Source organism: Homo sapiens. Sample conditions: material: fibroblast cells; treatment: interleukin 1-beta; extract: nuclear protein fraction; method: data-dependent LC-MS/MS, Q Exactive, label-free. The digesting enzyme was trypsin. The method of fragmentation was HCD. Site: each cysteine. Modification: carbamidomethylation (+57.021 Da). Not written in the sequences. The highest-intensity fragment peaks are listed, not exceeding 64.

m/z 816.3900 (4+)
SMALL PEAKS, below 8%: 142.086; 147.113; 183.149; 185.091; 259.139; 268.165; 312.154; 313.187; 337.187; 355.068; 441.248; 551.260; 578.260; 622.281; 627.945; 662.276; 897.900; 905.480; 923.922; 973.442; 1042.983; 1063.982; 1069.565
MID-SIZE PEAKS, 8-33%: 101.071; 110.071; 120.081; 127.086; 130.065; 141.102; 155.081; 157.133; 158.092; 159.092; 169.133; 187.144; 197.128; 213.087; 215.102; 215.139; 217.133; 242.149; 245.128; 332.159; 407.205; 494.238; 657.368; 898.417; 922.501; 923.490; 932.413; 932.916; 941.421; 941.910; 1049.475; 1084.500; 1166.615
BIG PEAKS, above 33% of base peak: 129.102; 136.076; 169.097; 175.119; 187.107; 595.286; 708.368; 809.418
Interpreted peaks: 101.07 -> imm(Q), 110.07 -> imm(H), 120.08 -> imm(F), 136.08 -> imm(Y), 141.10 -> internal-PA-CO, 158.09 -> y_1-NH3, 169.10 -> internal-PA, 169.13 -> internal-VP-CO, 175.12 -> y_1, 185.09 -> internal-SP, 187.11 -> a_2, 187.14 -> internal-LT-CO, 197.13 -> internal-VP, 215.10 -> b_2, 215.14 -> internal-LT, 217.13 -> internal-PF-CO, 245.13 -> internal-PF, 259.14 -> y_2-NH3, 268.17 -> internal-VPA, 312.15 -> b_3, 332.16 -> internal-PAY, 407.21 -> y_3, 494.24 -> y_4, 551.26 -> b_14³⁺, 578.26 -> y_5-NH3, 595.29 -> y_5, 662.28 -> internal-PAYSQD, 708.37 -> y_6, 809.42 -> y_7, 905.48 -> y_8-NH3, 922.50 -> y_8, 1069.57 -> y_9, 1166.62 -> y_10
Proposed peptide: DVPAYSQDTFKVHYEN(+0.98)NSPFLTITSMTR (prob. 30%); DVPAYSQDTFKVHYENN(+0.98)SPFLTITSMTR (prob. 30%); DVPAYSQ(+0.98)DTFKVHYENNSPFLTITSMTR (prob. 20%); DVPAYSQDTFKVHYENNSPFLTITSMTR selected as M+1 (prob. 5%)
From protein: Dolichyl-diphosphooligosaccharide--protein glycosyltransferase subunit 1 (RPN1, P04843)
Taxon: Homo sapiens
Observed mass: 3261.531 Da